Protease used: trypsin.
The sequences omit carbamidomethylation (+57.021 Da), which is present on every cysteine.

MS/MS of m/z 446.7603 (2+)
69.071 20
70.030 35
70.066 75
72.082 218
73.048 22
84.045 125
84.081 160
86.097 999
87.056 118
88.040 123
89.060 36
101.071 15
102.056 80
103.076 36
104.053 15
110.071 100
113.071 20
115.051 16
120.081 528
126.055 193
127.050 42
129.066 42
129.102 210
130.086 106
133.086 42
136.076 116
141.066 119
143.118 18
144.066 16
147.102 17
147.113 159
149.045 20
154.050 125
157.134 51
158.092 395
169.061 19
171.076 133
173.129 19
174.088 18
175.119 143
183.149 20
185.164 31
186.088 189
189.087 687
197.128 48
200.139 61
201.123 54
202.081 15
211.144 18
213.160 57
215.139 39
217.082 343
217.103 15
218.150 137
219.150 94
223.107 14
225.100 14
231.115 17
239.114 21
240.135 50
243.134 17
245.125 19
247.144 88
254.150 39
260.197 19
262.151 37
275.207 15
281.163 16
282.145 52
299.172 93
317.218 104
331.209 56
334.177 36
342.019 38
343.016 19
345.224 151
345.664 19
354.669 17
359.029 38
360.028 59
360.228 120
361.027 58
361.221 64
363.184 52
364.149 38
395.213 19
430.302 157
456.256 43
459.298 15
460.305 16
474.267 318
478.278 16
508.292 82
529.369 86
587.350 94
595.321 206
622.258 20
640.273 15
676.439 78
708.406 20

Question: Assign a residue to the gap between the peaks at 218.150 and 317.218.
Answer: The residue mass of valine (V) is 99.068, which matches the gap of 99.068.

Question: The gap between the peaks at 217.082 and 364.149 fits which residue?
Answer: That is a gap of 147.067, so it matches phenylalanine (F) (residue mass 147.068).

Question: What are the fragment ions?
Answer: 86.10 imm(L/I) | 189.09 a2 | 120.08 imm(F) | 217.08 b2 | 72.08 imm(V) | 129.10 y1-H2O | 84.08 imm(K-NH3) | 147.11 y1 | 430.30 y4 | 218.15 y2 | 84.05 imm(E-H2O) | 360.23 int(FVL) | 130.09 y1-NH3 | 317.22 y3 | 219.15 int(FV-CO) | 247.14 int(FV) | 529.37 y5 | 102.06 imm(E) | 676.44 y6 | 200.14 y2-H2O | 213.16 int(VL) | 201.12 y2-NH3 | 364.15 b3 | 185.16 int(VL-CO) | 459.30 int(FVLV)

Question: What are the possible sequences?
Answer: SEFVLVAK (prob. 0.99)
Likely interfering peptide: NALSFVSR (2+, m/z 447.25): 175.12 y1 | 186.09 b2 | 262.15 y2 | 299.17 b3 | 361.22 y3 | 595.32 y5 | 708.41 y6